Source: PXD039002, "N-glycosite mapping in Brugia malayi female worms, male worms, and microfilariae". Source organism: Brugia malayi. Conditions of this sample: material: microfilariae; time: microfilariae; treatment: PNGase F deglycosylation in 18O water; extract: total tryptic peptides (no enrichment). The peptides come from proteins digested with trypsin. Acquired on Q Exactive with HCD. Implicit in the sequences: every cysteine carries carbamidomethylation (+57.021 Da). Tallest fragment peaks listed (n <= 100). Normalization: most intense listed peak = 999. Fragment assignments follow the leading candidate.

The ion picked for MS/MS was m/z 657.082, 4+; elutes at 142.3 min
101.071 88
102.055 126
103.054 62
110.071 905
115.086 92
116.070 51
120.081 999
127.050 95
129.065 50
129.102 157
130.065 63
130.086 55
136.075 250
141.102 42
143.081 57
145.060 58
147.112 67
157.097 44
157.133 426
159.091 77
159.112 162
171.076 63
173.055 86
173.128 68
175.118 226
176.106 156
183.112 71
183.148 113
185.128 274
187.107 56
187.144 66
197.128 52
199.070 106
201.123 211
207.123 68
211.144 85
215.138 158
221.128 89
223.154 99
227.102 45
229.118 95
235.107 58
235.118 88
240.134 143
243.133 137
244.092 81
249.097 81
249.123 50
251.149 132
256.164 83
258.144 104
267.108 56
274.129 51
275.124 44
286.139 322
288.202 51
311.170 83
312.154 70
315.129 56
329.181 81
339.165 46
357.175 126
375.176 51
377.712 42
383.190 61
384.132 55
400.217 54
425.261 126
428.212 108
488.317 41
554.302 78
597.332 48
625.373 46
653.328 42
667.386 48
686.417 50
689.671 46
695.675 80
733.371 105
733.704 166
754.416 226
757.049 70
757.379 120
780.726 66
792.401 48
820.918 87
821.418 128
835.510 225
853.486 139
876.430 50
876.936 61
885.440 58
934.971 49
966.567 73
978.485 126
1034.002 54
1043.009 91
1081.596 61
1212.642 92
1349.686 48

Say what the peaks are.
102.055: immonium E, 110.071: immonium H, 145.060: a2, 173.055: b2, 175.118: y1, 256.164: int(LAA), 258.144: a3, 286.139: b3, 288.202: y2, 329.181: a4, 339.165: b4-H2O, 357.175: b4, 377.712: y6^2+, 383.190: int(VEGP), 384.132: int(HMD), 400.217: a5, 425.261: y3, 428.212: b5, 554.302: y4, 667.386: y5, 695.675: y18^3+, 733.371: y19^3+, 733.704: y19^3+ isotope, 754.416: y6, 757.049: y20^3+, 757.379: y20^3+ isotope, 780.726: y21^3+, 792.401: y13^2+, 820.918: y14^2+, 821.418: y14^2+ isotope, 853.486: y7, 876.430: y15-H2O^2+, 876.936: y15-H2O^2+ isotope, 885.440: y15^2+, 934.971: y16^2+, 966.567: y8, 978.485: y17^2+, 1034.002: y18-H2O^2+, 1043.009: y18^2+, 1081.596: y9, 1212.642: y10, 1349.686: y11

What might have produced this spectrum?
GDLAAIESVEGPHHMDIVSLEHIR - almost certain

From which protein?
Bm8969, isoform a (Bm8969, A0A4E9FW98), residues 145 to 168; it is shared, with other genes numbering 1.

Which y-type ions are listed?
y1, y2, y3, y4, y5, y6, y7, y8, y9, y10, y11, y13, y14, y15, y16, y17, y18, y19, y20 and y21.